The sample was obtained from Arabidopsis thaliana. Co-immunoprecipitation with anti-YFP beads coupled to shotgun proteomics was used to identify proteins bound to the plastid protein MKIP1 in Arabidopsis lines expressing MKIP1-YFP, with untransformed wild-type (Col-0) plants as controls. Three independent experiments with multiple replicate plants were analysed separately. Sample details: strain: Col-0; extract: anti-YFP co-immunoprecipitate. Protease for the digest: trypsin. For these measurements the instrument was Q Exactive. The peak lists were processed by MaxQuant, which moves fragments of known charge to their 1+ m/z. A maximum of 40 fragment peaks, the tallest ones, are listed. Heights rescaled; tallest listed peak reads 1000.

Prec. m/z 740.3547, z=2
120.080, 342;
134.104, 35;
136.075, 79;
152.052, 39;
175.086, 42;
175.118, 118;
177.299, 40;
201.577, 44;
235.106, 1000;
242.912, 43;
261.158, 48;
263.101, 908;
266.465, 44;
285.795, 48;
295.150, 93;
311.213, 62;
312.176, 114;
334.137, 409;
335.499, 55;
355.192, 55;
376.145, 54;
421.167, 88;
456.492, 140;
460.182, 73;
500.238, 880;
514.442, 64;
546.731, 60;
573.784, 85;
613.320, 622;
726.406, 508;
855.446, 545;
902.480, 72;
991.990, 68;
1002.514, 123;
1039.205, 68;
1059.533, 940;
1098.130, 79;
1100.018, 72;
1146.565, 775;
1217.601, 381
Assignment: DFASGFELLGMHR
Est. probability: 99%
Other candidates: none found
Molecular formula: C66H98N18O19S | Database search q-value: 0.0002 | Measured neutral mass: 1478.695 Da | Residues whose order the peaks leave open: D1-F2, G10-M11
Fragment matches: 235.11 -> a2, 1059.53 -> y9, 263.10 -> b2, 500.24 -> y4, 1146.57 -> y10, 613.32 -> y5, 855.45 -> y7, 726.41 -> y6, 334.14 -> b3, 1217.60 -> y11, 120.08 -> imm F, 1002.51 -> y8, 175.12 -> y1, 312.18 -> y2, 295.15 -> y2-NH3, 421.17 -> b4, 573.78 -> y10^2, 460.18 -> b5-H2O, 355.19 -> y6-NH3^2